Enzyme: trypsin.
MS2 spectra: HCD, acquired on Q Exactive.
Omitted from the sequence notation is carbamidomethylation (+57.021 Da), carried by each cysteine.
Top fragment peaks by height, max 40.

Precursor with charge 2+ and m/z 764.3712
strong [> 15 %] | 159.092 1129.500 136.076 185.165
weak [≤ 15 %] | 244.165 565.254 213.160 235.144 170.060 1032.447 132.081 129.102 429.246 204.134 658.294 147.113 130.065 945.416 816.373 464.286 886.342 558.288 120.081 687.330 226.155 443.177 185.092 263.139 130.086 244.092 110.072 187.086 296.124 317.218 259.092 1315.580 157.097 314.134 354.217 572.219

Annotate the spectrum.
ion	m/z
y1 +K	147.11
y2 +P	244.17
y7	687.33
y8 +E	816.37
y9 +E	945.42
y10 +S	1032.45
y11 +P	1129.50
y11^2+	565.25
y12 +W	1315.58
y12^2+	658.29
b2 +VL	213.16
y1-18	129.10
y1-17	130.09
y2-18	226.16
a2	185.17
internal-PS-28	157.10
internal-PS	185.09
internal-DGA	244.09
internal-EE	259.09
internal-PSE-18	296.12
internal-PSE	314.13
internal-PSEE	443.18
imm(W)	159.09

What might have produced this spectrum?
1. VLWPSEEAEDGAPK [98%]

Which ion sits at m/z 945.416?
The annotation at m/z 945.416 is y9, which stands for the last 9 residues (EEAEDGAPK), charge 1+.

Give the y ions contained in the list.
y1, y2, y7, y8, y9, y10, y11 and y12.